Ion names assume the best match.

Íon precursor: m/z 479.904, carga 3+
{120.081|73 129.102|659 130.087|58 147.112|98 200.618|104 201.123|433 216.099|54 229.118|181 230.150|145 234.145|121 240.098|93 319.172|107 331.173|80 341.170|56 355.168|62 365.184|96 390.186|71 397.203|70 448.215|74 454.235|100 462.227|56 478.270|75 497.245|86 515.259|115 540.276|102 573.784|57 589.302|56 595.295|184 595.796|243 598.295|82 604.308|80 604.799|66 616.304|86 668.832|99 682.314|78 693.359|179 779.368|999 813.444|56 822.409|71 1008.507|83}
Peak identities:
147.112: y1 +K
234.145: y2 +S
365.184: y3 +M
478.270: y4 +L
693.359: y6 +SQ
822.409: y7 +E
462.227: y8^2+ +T
331.173: b3 +SRS
515.259: b5 +PS
616.304: b6 +T
129.102: y1-H2O
130.087: y1-NH3
589.302: y5-NH3
497.245: b5-H2O
598.295: b6-H2O
Best match: SRSPSTESQLMSK
Confidence in the match: near certain
Competing matches: n/a
Calculated mass: 1436.6929 Da | Matched intensity: 34% | Backbone bonds with an ion: 8 of 12 | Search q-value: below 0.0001 | Observed mass: 1436.690 Da | Order not fixed by the main ion series: S1-S3, P4-S5, S8-Q9
Likely co-fragmented peptide: VEQATKPSFESGR (3+), giving b2 229.118, y3 319.172, y4 448.215, y6 682.314, y7 779.368, y9 1008.507

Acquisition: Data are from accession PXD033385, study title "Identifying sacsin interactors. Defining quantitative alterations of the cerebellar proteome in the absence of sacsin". The study's record names Homo sapiens and Mus musculus. Recorded for this sample: strain: C57BL/6; material: cerebellum; genotype: Sacs knockout; extract: whole tissue lysate (8 M urea); method: Orbitrap Exploris 480. enzyme=trypsin. Fragmentation | HCD.